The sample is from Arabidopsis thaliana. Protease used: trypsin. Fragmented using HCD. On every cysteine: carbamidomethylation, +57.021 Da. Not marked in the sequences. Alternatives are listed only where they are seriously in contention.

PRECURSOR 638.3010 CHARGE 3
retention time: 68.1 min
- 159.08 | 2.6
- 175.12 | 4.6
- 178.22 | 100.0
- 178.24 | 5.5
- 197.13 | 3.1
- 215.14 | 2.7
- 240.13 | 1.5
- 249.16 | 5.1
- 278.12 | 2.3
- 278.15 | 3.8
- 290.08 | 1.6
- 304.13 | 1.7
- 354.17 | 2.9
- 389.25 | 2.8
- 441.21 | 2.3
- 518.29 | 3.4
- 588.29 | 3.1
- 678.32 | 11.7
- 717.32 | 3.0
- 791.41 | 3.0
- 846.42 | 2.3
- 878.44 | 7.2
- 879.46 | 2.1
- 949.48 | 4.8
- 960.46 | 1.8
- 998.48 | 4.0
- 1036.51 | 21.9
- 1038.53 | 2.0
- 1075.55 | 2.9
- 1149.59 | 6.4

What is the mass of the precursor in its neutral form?
Computed: 1911.881 Da. Method: (m/z − 1.00728) × 3.

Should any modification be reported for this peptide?
Reportable modification: yes; oxidation on M4.

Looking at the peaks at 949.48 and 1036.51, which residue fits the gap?
The step is 87.03; serine (S) has residue mass 87.03 and matches it.

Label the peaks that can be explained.
159.08 (b2), 175.12 (y1), 304.13 (b3-H2O), 389.25 (y3), 518.29 (y4), 678.32 (y5), 791.41 (y6), 878.44 (y7), 949.48 (y8), 1036.51 (y9), 1149.59 (y10)

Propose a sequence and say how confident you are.
TGYM(ox)TGHISASICELTR
Estimated confidence: high, 99%
Lower-ranked matches: nothing close

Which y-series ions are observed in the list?
y1, y3, y4, y5, y6, y7, y8, y9 and y10.

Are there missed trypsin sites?
None present.

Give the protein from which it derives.
Leucine-rich repeat-containing N-terminal plant-type domain-containing protein (AN1_LOCUS13511, A0A654F948), residues 87 to 103 (shared; other genes: 2).